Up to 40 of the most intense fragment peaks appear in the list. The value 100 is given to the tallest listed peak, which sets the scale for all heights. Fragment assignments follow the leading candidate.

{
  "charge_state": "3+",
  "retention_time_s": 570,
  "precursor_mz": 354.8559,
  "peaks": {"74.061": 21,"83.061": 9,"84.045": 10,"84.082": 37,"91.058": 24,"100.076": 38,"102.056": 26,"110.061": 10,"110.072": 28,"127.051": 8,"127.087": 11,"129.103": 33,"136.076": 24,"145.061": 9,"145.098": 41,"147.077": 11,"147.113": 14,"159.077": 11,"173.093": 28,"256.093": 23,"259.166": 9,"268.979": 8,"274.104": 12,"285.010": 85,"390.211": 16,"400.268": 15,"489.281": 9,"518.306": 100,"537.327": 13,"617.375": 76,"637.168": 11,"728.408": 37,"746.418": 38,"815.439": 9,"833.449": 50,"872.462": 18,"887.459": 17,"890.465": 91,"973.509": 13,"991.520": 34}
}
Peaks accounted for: y_1++ 74.06; imm E-H2O 84.05; imm K-NH3 84.08; imm E 102.06; int. GS-H2O 127.05; y_1-H2O 129.10; int. GS 145.06; a_2 145.10; y_1 147.11; int. TG 159.08; b_2 173.09; int. GSE-H2O 256.09; int. GSE 274.10; y_4 518.31; y_5 617.38; y_6-H2O 728.41; y_6 746.42; y_7-H2O 815.44; y_7 833.45; y_8-H2O 872.46; y_8 890.47; y_9-H2O 973.51; y_9 991.52
Likeliest peptide: ATGSEVSQRK
Match probability: 99%
Modified residues: none | Theoretical neutral mass: 1061.5465 Da | Explained intensity: 69% | Backbone bonds with an ion: 7 of 9 | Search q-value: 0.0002 | Source protein: Desmoplakin (DSP, P15924) | Organism: Homo sapiens | Neutral mass: 1061.546 Da | Order taken from the database: S7-R9

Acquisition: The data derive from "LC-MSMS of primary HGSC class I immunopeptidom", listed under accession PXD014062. The sample was taken from Homo sapiens. Tumor homogenized in CHAPS lysis buffer; MHC class I peptides immunoprecipitated with W6/32 antibody beads, dried; nano-LC C18 56-min gradient on Q Exactive HF, data-dependent top-20 MS/MS. Sample details: material: ovarian tumor tissue; clinical group: high-grade serous ovarian carcinoma; extract: MHC class I immunoprecipitated peptides (W6/32). Protease treatment was omitted before the peptides were measured. For these measurements the instrument was Q Exactive HF.